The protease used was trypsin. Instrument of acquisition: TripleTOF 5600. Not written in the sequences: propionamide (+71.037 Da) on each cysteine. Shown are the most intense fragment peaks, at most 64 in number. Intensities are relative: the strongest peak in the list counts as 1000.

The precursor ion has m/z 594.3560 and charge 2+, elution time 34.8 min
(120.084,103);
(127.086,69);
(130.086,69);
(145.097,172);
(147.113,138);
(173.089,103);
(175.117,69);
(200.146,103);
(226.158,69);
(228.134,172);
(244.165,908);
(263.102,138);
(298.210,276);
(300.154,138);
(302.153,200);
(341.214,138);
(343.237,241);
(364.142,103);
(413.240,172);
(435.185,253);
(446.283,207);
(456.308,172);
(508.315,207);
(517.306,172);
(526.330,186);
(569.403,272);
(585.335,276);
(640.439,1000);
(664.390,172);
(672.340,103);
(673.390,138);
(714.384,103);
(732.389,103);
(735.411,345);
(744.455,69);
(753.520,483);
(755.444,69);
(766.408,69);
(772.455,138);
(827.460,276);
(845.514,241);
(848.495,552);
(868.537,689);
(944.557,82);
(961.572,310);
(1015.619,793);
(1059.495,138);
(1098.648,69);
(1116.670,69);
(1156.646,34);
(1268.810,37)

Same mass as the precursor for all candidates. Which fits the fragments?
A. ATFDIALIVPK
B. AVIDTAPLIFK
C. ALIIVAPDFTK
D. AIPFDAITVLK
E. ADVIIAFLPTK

The answer is A, ATFDIALIVPK.

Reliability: 99%
Fragment ions:
- y6, 640.44
- y2, 244.17
- y9, 1015.62
- y8, 868.54
- y7, 753.52
- b8-18, 827.46
- y5, 569.40
- b4, 435.19
- y3, 343.24
- y9^2, 508.32
- b3-18, 302.15
- a2, 145.10
- internal DIAL, 413.24
- y1, 147.11
- internal FD, 263.10
- internal DIA, 300.15
- b2, 173.09
- b7-18, 714.38
- b7, 732.39
- b9, 944.56
- y1-17, 130.09
- y10-18, 1098.65
- y10, 1116.67